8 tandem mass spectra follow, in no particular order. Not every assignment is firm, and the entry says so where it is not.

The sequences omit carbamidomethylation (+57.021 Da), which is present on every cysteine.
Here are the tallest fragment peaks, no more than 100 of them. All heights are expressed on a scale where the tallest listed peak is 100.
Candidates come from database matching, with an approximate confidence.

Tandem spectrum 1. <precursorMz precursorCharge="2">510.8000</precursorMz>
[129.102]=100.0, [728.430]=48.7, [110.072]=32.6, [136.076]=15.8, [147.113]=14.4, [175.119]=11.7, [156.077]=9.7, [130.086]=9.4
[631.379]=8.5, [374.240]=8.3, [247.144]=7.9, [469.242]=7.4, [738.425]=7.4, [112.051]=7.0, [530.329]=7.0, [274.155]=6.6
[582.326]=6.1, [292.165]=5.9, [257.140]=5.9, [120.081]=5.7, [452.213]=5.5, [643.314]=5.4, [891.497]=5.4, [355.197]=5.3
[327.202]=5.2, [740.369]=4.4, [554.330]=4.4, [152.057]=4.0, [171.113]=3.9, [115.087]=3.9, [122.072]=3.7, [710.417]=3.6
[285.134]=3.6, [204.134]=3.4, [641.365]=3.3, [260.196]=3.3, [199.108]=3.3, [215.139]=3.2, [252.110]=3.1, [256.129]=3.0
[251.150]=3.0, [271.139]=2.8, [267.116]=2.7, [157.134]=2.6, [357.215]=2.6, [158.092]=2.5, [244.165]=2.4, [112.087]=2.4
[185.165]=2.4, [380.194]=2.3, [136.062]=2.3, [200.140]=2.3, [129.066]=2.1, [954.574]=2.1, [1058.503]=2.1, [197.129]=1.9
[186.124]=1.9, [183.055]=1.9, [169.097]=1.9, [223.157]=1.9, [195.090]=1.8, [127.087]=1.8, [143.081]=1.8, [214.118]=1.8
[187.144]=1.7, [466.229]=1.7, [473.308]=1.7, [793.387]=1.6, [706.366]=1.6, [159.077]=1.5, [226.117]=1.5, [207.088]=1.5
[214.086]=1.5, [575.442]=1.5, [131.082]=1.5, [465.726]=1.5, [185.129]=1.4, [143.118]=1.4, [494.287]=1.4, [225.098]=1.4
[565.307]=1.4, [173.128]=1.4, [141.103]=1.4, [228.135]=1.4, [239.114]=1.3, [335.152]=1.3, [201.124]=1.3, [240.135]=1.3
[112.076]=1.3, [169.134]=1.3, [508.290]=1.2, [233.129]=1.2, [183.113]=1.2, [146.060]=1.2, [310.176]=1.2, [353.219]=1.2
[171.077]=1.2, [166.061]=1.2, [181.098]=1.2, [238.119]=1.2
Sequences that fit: {"KYPTGVNLK picked at isotope +1": "very high"}
What each peak is:
y1+ 147.113
y2+ 260.196
y3+ 374.240
y4+ 473.308
y5+ 530.329
y6+ 631.379
y7+ 728.430
y8+ 891.497
b2+ 292.165
y1-H2O+ 129.102
y1-NH3+ 130.086
y3-NH3+ 357.215
y7-H2O+ 710.417
b2-H2O+ 274.155
internal-PTG-H2O 238.119
internal-PTG 256.129
internal-GVN 271.139
internal-VNL 327.202
internal-PTGV 355.197
internal-PTGVN 469.242
internal-PTGVNL 582.326
imm Y 136.076

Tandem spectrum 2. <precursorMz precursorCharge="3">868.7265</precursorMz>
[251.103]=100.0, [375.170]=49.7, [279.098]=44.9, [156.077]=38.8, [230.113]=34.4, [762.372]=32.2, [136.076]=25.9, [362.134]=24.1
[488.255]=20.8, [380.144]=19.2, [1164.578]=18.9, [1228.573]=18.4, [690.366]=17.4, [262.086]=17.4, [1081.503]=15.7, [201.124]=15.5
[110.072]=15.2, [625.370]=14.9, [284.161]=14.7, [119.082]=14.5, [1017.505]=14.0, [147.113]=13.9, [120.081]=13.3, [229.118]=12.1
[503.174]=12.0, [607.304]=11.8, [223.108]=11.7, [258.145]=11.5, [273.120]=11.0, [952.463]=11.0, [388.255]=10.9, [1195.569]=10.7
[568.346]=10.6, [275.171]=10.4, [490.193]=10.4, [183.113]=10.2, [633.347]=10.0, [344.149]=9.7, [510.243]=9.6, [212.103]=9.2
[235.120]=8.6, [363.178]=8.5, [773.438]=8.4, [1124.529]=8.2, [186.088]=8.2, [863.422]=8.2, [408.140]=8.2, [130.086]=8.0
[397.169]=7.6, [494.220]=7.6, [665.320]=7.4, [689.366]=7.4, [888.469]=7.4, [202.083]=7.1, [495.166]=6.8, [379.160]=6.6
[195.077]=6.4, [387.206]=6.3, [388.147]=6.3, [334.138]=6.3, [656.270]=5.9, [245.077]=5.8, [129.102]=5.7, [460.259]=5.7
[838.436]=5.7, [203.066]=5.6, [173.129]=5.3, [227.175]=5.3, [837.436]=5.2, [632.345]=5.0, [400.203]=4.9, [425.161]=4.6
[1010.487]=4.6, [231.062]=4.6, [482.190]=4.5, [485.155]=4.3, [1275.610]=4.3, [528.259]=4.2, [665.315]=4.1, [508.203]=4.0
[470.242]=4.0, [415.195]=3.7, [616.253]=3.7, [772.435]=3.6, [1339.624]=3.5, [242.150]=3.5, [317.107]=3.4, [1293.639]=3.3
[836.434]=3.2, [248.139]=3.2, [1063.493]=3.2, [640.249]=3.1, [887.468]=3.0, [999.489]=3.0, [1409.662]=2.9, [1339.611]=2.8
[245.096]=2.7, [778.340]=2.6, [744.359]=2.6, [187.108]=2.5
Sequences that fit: {"IDDSNASLSYEDVANFTPHQMIH": "very high"}
What each peak is:
y1+ 156.077
y3+ 400.203
y4+ 528.259
y5+ 665.320
y6+ 762.372
y7+ 863.422
y8+ 1010.487
y9+ 1124.529
y10+ 1195.569
y12+ 1409.662
b2+ 229.118
b3+ 344.149
b6+ 616.253
a2+ 201.124
imm H 110.072
imm F 120.081
imm Y 136.076

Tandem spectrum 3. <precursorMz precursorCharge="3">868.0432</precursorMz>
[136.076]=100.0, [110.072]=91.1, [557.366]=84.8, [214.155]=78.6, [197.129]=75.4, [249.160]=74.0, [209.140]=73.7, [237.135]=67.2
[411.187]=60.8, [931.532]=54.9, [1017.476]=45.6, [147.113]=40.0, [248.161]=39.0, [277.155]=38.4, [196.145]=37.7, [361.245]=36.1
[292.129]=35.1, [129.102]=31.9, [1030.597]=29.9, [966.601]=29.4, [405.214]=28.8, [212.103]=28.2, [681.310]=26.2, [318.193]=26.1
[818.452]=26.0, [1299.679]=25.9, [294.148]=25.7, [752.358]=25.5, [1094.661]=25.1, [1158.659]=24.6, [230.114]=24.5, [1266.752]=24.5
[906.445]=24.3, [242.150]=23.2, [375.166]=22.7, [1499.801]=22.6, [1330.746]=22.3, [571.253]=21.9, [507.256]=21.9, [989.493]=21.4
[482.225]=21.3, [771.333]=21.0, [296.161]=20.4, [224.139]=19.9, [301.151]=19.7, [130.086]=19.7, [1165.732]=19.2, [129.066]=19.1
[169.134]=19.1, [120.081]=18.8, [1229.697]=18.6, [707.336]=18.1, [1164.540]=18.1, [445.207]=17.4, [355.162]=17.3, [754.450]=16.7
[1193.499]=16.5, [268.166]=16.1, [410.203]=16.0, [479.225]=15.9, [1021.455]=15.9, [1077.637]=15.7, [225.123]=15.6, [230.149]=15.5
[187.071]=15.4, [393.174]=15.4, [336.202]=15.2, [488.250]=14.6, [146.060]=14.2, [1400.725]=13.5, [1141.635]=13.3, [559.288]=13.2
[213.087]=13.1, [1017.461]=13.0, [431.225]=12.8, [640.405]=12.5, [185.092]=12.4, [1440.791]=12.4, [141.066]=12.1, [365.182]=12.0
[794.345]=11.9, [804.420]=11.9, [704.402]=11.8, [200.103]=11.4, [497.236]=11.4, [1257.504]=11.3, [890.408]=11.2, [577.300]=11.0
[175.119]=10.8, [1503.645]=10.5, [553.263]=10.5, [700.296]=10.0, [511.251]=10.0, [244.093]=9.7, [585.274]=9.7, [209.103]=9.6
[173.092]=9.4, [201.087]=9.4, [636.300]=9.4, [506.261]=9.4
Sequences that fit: {"QLADAAEAHQFYGDANEAESW(+3.99)M(+15.99)K": "low"}
What each peak is:
y1+ 147.113
y2+ 294.148
y4+ 571.253
y5+ 700.296
y6+ 771.333
y11+ 1257.504
b2+ 242.150
y1-H2O+ 129.102
y1-NH3+ 130.086
y2-CH4SO+ 230.149
y4-CH4SO+ 507.256
y5-CH4SO+ 636.300
y6-CH4SO+ 707.336
y9-CH4SO+ 1021.455
y11-CH4SO+ 1193.499
y13-CH4SO+ 1503.645
b2-H2O+ 224.139
b2-NH3+ 225.123
b3-NH3+ 296.161
b4-H2O+ 410.203
b4-NH3+ 411.187
b5-NH3+ 482.225
b6-NH3+ 553.263
b8-H2O+ 752.358
b9-H2O++ 445.207
b10-H2O+ 1017.476
b11-H2O+ 1164.540
a2+ 214.155
internal-GDA 244.093
imm H 110.072
imm F 120.081
imm Y 136.076

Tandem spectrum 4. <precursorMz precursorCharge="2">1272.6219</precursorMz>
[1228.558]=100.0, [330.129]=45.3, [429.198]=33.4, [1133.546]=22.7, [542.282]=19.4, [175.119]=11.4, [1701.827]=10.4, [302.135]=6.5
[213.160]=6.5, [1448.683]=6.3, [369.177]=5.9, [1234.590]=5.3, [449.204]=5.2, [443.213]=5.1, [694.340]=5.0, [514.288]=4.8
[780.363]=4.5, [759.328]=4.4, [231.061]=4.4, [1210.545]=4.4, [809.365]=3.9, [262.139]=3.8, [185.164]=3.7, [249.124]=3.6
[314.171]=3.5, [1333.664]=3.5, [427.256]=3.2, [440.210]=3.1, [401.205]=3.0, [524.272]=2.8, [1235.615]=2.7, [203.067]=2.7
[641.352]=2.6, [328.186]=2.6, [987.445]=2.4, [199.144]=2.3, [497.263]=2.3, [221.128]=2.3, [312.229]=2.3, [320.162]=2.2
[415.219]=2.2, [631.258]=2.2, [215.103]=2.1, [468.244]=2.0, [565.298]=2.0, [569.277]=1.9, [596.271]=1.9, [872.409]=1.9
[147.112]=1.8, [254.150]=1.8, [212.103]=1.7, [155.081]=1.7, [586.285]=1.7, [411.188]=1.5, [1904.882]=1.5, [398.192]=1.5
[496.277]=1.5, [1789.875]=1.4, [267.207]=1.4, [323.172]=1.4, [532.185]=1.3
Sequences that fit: {"DDVVLVDSPGVDVTPNLDEW(+3.99)IDK": "high"}
What each peak is:
y1+ 147.112
y2+ 262.139
y4+ 565.298
y5+ 694.340
y6+ 809.365
y9+ 1133.546
y10+ 1234.590
y11+ 1333.664
y12+ 1448.683
y15+ 1701.827
b2+ 231.061
b3+ 330.129
b4+ 429.198
b5+ 542.282
b6+ 641.352
b4-H2O+ 411.188
b5-H2O+ 524.272
a2+ 203.067
a3+ 302.135
a4+ 401.205
a5+ 514.288
internal-PG 155.081
internal-VL-CO 185.164
internal-VV 199.144
internal-PN 212.103
internal-VL 213.160
internal-DV 215.103
internal-PGV 254.150
internal-VVL 312.229
internal-DVV 314.171
internal-LVD 328.186
internal-PGVD 369.177
internal-LVDS 415.219
internal-DVVL 427.256
internal-PNLD 440.210
internal-PGVDV 468.244
internal-PNLDEW(+3.99) 759.328

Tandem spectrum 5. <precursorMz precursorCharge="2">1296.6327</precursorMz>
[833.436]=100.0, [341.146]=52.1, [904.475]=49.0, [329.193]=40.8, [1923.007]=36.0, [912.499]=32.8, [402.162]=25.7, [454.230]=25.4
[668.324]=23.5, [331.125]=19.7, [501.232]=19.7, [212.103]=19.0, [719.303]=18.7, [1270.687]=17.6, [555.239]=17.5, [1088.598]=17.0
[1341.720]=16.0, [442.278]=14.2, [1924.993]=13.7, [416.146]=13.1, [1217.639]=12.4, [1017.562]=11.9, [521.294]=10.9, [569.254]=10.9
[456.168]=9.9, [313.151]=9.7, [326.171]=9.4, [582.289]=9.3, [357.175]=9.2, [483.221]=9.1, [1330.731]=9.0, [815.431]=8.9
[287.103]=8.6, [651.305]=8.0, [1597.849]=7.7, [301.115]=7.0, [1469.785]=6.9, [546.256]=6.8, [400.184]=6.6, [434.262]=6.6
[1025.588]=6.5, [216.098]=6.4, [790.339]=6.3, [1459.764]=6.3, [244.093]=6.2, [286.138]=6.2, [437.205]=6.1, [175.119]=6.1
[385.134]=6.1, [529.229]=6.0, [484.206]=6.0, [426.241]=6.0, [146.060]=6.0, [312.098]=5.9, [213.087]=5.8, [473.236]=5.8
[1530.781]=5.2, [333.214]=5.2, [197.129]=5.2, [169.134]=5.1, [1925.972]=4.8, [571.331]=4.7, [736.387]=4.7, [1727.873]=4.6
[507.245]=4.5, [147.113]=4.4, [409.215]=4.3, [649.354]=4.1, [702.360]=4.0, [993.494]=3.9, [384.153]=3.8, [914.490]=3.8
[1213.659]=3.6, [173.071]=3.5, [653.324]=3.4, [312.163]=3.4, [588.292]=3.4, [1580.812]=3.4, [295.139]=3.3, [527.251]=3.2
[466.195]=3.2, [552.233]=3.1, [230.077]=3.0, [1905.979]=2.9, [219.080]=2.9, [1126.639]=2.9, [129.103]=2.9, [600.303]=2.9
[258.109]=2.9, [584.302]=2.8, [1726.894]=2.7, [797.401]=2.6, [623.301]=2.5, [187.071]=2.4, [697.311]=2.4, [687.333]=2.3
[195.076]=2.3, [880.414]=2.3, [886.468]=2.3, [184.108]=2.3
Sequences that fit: {"TNDAVVDQAM(+15.99)AELEALAPSQSTSVK picked at isotope +1": "very high"}
What each peak is:
y1+ 147.113
y3+ 333.214
y4+ 434.262
y5+ 521.294
y6+ 649.354
y7+ 736.387
y8+ 833.436
y9+ 904.475
y10+ 1017.562
y11+ 1088.598
y12+ 1217.639
y13+ 1330.731
y14+ 1459.764
b2+ 216.098
b3+ 331.125
b4+ 402.162
b5+ 501.232
b6+ 600.303
y1-H2O+ 129.103
y8-H2O+ 815.431
y9-H2O+ 886.468
b4-H2O+ 384.153
b4-NH3+ 385.134
b5-H2O+ 483.221
b5-NH3+ 484.206
b6-H2O+ 582.289
b7-H2O+ 697.311
a5+ 473.236
internal-DAV 286.138
internal-PSQ-H2O 295.139
internal-NDA 301.115
internal-PSQ 313.151
internal-NDAV 400.184

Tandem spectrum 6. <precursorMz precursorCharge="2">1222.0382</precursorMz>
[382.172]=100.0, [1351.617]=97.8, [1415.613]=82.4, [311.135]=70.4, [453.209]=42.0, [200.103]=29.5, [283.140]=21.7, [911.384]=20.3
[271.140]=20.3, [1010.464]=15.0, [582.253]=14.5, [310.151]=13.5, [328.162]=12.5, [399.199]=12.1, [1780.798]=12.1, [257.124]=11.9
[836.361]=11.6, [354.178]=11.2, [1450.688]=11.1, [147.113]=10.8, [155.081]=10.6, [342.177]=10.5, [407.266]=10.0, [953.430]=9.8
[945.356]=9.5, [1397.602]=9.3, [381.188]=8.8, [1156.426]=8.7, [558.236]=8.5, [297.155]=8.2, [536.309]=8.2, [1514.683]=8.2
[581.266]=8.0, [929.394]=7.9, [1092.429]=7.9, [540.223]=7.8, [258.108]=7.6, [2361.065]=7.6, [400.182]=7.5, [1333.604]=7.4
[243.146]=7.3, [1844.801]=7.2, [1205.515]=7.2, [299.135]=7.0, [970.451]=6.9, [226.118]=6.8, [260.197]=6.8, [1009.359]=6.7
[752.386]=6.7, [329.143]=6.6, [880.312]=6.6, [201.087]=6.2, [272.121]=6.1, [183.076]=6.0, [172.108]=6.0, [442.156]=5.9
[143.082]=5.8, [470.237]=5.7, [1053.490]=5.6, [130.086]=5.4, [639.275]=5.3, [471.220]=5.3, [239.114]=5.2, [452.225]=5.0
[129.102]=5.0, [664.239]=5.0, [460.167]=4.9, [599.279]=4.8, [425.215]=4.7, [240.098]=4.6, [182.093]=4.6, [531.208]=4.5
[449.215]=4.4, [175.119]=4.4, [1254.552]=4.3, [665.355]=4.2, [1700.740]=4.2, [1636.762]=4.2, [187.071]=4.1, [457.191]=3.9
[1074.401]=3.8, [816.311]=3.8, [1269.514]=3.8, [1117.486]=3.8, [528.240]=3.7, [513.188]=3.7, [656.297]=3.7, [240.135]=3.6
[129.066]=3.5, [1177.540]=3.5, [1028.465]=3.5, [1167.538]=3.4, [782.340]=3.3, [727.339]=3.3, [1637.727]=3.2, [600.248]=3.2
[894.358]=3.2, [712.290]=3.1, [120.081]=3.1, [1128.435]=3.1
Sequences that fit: {"QAGAAAEGSGEVPSNM(+15.99)W(+31.99)SEEFIK": "high"}
What each peak is:
y1+ 147.113
y2+ 260.197
y3+ 407.266
y4+ 536.309
y5+ 665.355
y6+ 752.386
y7+ 970.451
y8+ 1117.486
y11+ 1415.613
y12+ 1514.683
y14+ 1700.740
y16+ 1844.801
b2+ 200.103
b3+ 257.124
b4+ 328.162
b5+ 399.199
b6+ 470.237
b7+ 599.279
b8+ 656.297
b11+ 929.394
b12+ 1028.465
y1-H2O+ 129.102
y1-NH3+ 130.086
y7-NH3+ 953.430
y8-CH4SO+ 1053.490
y9-CH4SO+ 1167.538
y11-CH4SO+ 1351.617
y11-H2O+ 1397.602
y12-CH4SO+ 1450.688
y16-CH4SO+ 1780.798
b2-H2O+ 182.093
b2-NH3+ 183.076
b3-H2O+ 239.114
b3-NH3+ 240.098
b4-H2O+ 310.151
b4-NH3+ 311.135
b5-H2O+ 381.188
b5-NH3+ 382.172
b6-H2O+ 452.225
b6-NH3+ 453.209
b7-H2O+ 581.266
b7-NH3+ 582.253
b8-NH3+ 639.275
b10-H2O+ 782.340
b11-H2O+ 911.384
a2+ 172.108
internal-AG 129.066
internal-AA 143.082
internal-EG 187.071
internal-AE 201.087
internal-AEG 258.108
internal-AGAA 271.140
internal-PSN 299.135
internal-AAEG 329.143
internal-PSNM(+15.99)W(+31.99) 664.239
imm F 120.081

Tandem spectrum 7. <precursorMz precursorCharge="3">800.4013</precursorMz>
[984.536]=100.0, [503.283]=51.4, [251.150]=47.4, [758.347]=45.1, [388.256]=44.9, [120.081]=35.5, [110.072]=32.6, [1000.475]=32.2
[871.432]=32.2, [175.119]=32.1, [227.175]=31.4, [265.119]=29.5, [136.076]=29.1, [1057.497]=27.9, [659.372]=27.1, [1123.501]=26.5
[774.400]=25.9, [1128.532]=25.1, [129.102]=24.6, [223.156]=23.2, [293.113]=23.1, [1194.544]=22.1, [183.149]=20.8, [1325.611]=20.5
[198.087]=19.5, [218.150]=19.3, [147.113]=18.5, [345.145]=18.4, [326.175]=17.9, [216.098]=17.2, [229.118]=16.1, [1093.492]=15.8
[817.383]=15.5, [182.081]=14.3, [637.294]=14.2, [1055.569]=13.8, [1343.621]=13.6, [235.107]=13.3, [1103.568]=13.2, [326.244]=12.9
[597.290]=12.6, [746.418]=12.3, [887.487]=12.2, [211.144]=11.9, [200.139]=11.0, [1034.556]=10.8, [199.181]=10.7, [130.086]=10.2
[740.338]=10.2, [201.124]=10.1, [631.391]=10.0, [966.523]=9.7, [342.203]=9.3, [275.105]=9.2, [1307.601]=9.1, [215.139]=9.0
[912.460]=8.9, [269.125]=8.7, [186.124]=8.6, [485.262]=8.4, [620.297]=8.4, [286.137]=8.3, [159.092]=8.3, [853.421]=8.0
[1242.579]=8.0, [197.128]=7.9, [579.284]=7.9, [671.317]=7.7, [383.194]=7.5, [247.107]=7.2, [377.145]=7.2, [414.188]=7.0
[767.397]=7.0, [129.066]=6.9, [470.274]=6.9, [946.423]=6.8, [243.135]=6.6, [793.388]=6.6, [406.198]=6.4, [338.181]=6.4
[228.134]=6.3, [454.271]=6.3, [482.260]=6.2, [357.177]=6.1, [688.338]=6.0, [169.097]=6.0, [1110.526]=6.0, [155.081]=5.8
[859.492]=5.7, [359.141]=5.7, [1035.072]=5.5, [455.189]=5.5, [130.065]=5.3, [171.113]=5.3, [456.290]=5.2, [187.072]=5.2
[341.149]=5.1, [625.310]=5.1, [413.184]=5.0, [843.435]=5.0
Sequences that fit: {"HLSFGTDIEGANTAPLDGVN(+0.98)GIAK picked at isotope +1": "high"}
What each peak is:
y1+ 147.113
y2+ 218.150
y4+ 388.256
y5+ 503.283
y7+ 659.372
y8+ 774.400
y9+ 887.487
y10+ 984.536
y11+ 1055.569
b2+ 251.150
b3+ 338.181
b7+ 758.347
b8+ 871.432
b9+ 1000.475
b10+ 1057.497
b11+ 1128.532
b12+ 1242.579
b13+ 1343.621
y1-H2O+ 129.102
y1-NH3+ 130.086
y2-H2O+ 200.139
y2-NH3+ 201.124
y10-H2O+ 966.523
b6-H2O+ 625.310
b7-H2O+ 740.338
b8-H2O+ 853.421
b11-H2O+ 1110.526
b13-H2O+ 1325.611
a2+ 223.156
a8+ 843.435
internal-GA 129.066
internal-AP 169.097
internal-GI 171.113
internal-PL-CO 183.149
internal-EG 187.072
internal-NT-H2O 198.087
internal-PL 211.144
internal-IE-CO 215.139
internal-NT 216.098
internal-DI 229.118
internal-SF 235.107
internal-IE 243.135
internal-LDG 286.137
internal-N(+0.98)GIA 357.177
internal-PLDG 383.194
internal-PLDGV 482.260
internal-PLDGVN(+0.98) 597.290
imm H 110.072
imm F 120.081

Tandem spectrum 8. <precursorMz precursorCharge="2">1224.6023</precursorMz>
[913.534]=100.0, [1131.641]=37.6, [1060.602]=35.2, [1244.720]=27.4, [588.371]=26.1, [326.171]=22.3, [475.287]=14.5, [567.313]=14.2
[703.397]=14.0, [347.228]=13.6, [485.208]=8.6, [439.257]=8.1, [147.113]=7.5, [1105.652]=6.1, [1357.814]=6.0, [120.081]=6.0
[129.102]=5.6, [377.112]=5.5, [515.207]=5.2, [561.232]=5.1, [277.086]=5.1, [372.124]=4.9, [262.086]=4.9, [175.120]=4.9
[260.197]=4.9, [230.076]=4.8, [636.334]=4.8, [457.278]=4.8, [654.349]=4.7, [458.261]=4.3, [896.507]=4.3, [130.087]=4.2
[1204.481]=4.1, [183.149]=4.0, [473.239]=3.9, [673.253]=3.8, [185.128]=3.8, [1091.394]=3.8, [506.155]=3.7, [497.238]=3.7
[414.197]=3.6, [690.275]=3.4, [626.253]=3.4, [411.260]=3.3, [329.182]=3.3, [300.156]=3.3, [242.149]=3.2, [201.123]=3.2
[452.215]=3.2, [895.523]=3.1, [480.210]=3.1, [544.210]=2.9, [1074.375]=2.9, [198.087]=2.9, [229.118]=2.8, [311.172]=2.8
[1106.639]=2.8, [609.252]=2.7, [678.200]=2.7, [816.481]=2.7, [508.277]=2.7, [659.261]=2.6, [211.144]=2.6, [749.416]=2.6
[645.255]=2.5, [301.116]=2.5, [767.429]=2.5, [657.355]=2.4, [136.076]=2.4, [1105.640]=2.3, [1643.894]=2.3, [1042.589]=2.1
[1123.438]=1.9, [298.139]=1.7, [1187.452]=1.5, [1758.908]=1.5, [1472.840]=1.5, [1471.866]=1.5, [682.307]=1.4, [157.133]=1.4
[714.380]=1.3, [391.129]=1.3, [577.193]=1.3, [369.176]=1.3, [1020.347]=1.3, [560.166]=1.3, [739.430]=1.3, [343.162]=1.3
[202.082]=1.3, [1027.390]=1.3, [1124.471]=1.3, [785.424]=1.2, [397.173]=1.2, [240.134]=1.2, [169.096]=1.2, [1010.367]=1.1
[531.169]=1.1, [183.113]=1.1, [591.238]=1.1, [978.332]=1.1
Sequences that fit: {"LADNM(+15.99)EN(+0.98)GDNIIAFPLDLQSLK": "high"}
What each peak is:
y1+ 147.113
y2+ 260.197
y3+ 347.228
y4+ 475.287
y5+ 588.371
y6+ 703.397
y7+ 816.481
y8+ 913.534
y9+ 1060.602
y10+ 1131.641
y11+ 1244.720
y12+ 1357.814
y13+ 1471.866
y15+ 1643.894
y16+ 1758.908
b2+ 185.128
b3+ 300.156
b4+ 414.197
b5+ 561.232
b6+ 690.275
b10+ 1091.394
b11+ 1204.481
y1-H2O+ 129.102
y1-NH3+ 130.087
y4-H2O+ 457.278
y4-NH3+ 458.261
y8-H2O+ 895.523
y8-NH3+ 896.507
y9-H2O+ 1042.589
y14-NH3++ 785.424
b4-NH3+ 397.173
b5-CH4SO+ 497.238
b5-NH3+ 544.210
b6-NH3+ 673.253
b10-CH4SO+ 1027.390
b10-NH3+ 1074.375
b11-NH3+ 1187.452
a2+ 157.133
internal-SL-H2O 183.113
internal-PL-CO 183.149
internal-SL 201.123
internal-DN-CO 202.082
internal-PL 211.144
internal-LD 229.118
internal-DN 230.076
internal-LQ 242.149
internal-NM(+15.99) 262.086
internal-M(+15.99)E 277.086
internal-ADN 301.116
internal-LQS-H2O 311.172
internal-PLD 326.171
internal-LQS 329.182
internal-DNI 343.162
internal-DNM(+15.99) 377.112
internal-NM(+15.99)E 391.129
internal-PLDL 439.257
internal-FPLD 473.239
internal-DNM(+15.99)E 506.155
internal-PLDLQ 567.313
internal-PLDLQS 654.349
imm F 120.081

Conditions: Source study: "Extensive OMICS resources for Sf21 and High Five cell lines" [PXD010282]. Organisms in this study: Spodoptera frugiperda and Trichoplusia ni. The proteins had been digested by trypsin. Where isotope peaks gave a fragment's charge, it was converted to its singly charged m/z.